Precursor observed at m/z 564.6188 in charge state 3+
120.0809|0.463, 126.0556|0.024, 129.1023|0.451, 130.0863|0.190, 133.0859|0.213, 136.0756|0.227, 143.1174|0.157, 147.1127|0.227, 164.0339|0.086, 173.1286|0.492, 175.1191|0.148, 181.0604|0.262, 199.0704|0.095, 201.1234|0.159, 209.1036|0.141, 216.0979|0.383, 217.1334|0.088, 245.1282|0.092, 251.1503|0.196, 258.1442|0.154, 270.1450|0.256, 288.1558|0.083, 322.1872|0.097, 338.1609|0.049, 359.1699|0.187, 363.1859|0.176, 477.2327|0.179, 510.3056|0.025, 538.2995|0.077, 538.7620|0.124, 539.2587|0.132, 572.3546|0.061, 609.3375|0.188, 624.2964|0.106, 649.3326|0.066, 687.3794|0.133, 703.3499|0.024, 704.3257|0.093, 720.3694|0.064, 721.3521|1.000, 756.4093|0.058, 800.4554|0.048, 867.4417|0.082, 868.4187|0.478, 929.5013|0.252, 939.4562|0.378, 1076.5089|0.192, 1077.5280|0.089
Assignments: 147.1127 y1, 363.1859 y3, 477.2327 y4, 624.2964 y5, 721.3521 y6, 868.4187 y7, 939.4562 y8, 1076.5089 y9, 538.7620 y9²⁺, 216.0979 b2, 129.1023 y1-H2O, 130.0863 y1-NH3, 258.1442 y2-H2O, 704.3257 y6-NH3, 199.0704 b2-NH3, 173.1286 internal SI-CO, 201.1234 internal SI, 209.1036 internal HA, 217.1334 internal FP-CO, 245.1282 internal FP, 251.1503 internal LH, 270.1450 internal SSI-H2O, 288.1558 internal SSI, 322.1872 internal LHA, 359.1699 internal PFN, 120.0809 F immonium, 539.2587 y9²⁺ isotope
Leading candidate: SQSSILHAFPFNSEK
Reliability: 99%
Chemical formula: C76H114N20O24
Precursor error: +1.8 ppm
Intensity explained: 74%
Bond coverage: 9 of 14
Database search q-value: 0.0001
Precursor neutral mass: 1690.835 Da
Residues whose order the peaks leave open: S1-Q2, S3-L6, S13-E14

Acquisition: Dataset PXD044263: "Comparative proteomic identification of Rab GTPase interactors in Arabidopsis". Organism(s): Arabidopsis thaliana. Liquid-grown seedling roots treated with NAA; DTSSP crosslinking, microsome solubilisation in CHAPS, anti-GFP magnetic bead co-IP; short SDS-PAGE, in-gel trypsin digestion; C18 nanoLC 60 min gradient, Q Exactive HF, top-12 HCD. Sample conditions: strain: Col-0; material: roots; treatment: naphthyl acetic acid; dose: 5 µM; time: 3 days after treatment (17 days growth); medium: 0.3x Murashige and Skoog, 1% sucrose, liquid; extract: anti-GFP co-immunoprecipitation of crosslinked microsomes. Peptides were produced with trypsin as the protease.